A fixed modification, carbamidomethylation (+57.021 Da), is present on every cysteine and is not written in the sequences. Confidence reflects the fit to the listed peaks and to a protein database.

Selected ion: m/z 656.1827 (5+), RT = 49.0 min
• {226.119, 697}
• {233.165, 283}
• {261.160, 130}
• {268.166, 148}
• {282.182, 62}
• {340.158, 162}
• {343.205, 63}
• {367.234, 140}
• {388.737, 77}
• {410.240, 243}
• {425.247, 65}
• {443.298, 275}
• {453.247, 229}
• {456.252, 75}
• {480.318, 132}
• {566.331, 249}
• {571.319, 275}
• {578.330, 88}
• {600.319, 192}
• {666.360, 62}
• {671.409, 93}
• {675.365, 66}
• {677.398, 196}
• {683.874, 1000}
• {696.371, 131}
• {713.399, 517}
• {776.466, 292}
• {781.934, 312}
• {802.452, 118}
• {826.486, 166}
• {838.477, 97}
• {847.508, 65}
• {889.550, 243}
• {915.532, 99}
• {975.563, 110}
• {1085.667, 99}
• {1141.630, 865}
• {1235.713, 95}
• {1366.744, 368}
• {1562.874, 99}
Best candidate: FLPQNILPLAQPAVVLPVPQPEIMEVPKAK
Probability correct: 0.90
Mods: none
Chemical formula: C155H254N36O39S
From protein: Beta-casein (CSN2, P05814)
Location: 76-105
Organism: Homo sapiens
Precursor neutral mass: 3275.877 Da
Annotated peaks:
443.298 y(4)+
671.409 y(6)+
802.452 y(7)+
915.532 y(8)+
1141.630 y(10)+
571.319 y(10)++
1366.744 y(12)+
683.874 y(12)++
456.252 y(12)+++
1562.874 y(14)+
781.934 y(14)++
838.477 y(15)++
261.160 b(2)+
600.319 b(5)+
713.399 b(6)+
826.486 b(7)+
1235.713 b(11)+
675.365 y(12)-NH3++
696.371 b(6)-NH3+
233.165 a(2)+
226.119 internal-PQ
268.166 internal-PAV
282.182 internal-PLA
367.234 internal-PAVV
410.240 internal-PLAQ
453.247 internal-LPQN
480.318 internal-PAVVL
566.331 internal-PQNIL
578.330 internal-PLAQPA

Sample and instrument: The sample under study is from Homo sapiens. Breast milk peptide extracts analysed by HPLC-high resolution MS/MS on a Q Exactive instrument; peptides matched to bovine milk proteins. Sample details: material: breast milk. The technique used to fragment the peptides was HCD.